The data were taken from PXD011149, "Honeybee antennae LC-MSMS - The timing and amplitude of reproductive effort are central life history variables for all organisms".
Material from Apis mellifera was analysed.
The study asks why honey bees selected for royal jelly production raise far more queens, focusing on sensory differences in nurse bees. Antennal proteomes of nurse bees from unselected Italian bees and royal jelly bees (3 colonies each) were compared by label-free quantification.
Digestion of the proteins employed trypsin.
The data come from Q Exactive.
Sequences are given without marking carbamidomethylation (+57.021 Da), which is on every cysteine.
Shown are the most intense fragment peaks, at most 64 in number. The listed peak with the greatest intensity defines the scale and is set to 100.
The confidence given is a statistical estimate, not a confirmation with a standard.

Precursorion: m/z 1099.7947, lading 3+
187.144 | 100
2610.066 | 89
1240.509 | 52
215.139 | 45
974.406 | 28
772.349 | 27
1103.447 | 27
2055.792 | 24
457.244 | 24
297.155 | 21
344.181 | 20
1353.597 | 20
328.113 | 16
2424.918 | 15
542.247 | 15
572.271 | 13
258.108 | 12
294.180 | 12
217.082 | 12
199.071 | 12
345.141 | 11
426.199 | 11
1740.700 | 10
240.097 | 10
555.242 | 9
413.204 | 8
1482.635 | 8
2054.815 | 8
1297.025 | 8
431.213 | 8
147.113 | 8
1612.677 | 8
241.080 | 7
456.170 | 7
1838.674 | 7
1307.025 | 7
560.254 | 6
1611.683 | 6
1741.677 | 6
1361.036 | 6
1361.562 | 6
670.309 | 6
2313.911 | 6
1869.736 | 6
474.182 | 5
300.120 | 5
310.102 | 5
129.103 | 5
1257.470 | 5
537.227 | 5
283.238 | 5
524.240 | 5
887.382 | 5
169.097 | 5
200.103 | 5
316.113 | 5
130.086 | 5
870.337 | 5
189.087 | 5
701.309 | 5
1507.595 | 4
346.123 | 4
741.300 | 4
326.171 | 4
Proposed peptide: TIESEQPAQEEGEEEEELHESDAEDYFK
P(correct): 0.99
Alternatives: none
Modifications: none | Chemical formula: C138H201N33O61 | Error: -0.5 ppm | Bond coverage: 20 of 27 | Taxon: Apis mellifera | Observed mass: 3296.362 Da | Stretches of unproven order: T1-I2, P7-Q9, E10-E14
Fragment ions:
129.103	y1-H2O
130.086	y1-NH3
147.113	y1
169.097	int. PA
187.144	a2
189.087	int. ES-CO
199.071	int. ES-H2O
200.103	int. AQ
215.139	b2
217.082	int. ES
240.097	int. EQ-H2O
258.108	int. EQ
294.180	y2
297.155	int. QPA
316.113	int. EEG
326.171	b3-H2O
328.113	int. ESE-H2O
344.181	b3
345.141	int. SEQ
346.123	int. ESE
413.204	b4-H2O
426.199	int. EQPA
431.213	b4
457.244	y3
474.182	int. ESEQ
542.247	b5-H2O
555.242	y4-NH3
560.254	b5
572.271	y4
670.309	b6-H2O
701.309	y5
772.349	y6
870.337	y7-NH3
887.382	y7
974.406	y8
1103.447	y9
1240.509	y10
1297.025	y22-NH3^2+
1353.597	y11
1361.036	y23-NH3^2+
1482.635	y12
1611.683	y13
1612.677	y13 M+1
1740.700	y14
2313.911	y19
2424.918	y20-NH3
2610.066	y22